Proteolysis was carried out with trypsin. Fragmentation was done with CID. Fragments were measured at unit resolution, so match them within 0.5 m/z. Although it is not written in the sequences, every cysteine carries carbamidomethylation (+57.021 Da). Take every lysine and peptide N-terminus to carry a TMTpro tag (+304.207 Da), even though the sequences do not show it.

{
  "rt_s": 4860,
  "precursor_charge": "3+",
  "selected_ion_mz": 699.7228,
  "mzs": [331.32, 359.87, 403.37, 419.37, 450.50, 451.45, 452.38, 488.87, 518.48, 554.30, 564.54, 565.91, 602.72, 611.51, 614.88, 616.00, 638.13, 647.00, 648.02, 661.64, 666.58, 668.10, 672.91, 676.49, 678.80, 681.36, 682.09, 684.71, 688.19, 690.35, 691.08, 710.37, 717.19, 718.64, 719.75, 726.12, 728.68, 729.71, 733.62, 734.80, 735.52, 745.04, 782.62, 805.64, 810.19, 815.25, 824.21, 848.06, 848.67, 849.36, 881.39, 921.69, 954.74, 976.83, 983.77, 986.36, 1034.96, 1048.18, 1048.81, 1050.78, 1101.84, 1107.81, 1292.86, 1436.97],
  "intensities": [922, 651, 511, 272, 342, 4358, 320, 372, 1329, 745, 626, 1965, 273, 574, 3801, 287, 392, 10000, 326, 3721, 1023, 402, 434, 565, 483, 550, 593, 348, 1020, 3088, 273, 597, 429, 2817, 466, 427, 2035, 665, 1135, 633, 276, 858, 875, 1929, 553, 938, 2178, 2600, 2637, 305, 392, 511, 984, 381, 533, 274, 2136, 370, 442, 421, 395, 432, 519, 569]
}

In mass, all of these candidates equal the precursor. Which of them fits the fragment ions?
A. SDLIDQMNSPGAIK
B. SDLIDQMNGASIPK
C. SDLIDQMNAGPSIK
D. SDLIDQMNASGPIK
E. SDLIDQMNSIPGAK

Chosen: D (SDLIDQMNASGPIK). Per candidate, the matched b and y ions number 6 for A, 8 for B, 9 for C, 14 for D and 6 for E.

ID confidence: 0.99
Annotated peaks: 451.45 y1; 564.54 y2; 661.64 y3; 331.32 y3++; 718.64 y4; 359.87 y4++; 805.64 y5; 403.37 y5++; 733.62 b4; 848.67 b5; 1107.81 b7; 611.51 b8++; 1292.86 b9; 647.00 b9++; 690.35 b10++; 1436.97 b11; 824.21 b13++; 815.25 b13-H2O++; 452.38 y1 M+1; 719.75 y4 M+1; 734.80 b4 M+1